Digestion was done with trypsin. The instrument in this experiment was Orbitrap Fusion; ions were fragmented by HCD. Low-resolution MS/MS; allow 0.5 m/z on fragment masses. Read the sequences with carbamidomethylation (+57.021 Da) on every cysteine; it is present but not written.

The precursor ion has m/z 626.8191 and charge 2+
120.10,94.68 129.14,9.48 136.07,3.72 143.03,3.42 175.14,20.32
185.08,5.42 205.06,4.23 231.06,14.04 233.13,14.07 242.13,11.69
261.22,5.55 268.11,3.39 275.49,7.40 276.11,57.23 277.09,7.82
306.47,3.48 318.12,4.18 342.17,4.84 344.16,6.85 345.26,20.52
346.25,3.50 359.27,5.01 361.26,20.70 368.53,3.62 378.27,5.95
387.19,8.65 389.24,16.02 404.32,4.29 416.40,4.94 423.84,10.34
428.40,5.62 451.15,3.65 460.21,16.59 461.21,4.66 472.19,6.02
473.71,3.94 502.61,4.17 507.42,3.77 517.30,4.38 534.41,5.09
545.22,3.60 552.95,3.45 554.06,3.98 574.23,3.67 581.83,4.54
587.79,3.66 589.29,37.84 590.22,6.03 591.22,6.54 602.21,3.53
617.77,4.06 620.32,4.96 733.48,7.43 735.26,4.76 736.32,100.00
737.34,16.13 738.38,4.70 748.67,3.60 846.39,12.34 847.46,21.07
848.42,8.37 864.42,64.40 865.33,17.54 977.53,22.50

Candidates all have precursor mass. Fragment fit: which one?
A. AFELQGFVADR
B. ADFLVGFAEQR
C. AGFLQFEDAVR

C; AGFLQFEDAVR. Matching the b and y ions to the spectrum gives 7 for A, 3 for B and 13 for C.

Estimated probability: 0.99
Ion assignments: F immonium at 120.10, b2 at 129.14, y1 at 175.14, b3 at 276.11, y3 at 345.26, a4 at 361.26, b4 at 389.24, y7-H2O²⁺ at 423.84, y4 at 460.21, y4 M+1 at 461.21, b5 at 517.30, y5 at 589.29, y5 M+1 at 590.22, y6 at 736.32, y6 M+1 at 737.34, y7-H2O at 846.39, y7-NH3 at 847.46, y7-NH3 M+1 at 848.42, y7 at 864.42, y7 M+1 at 865.33, y8 at 977.53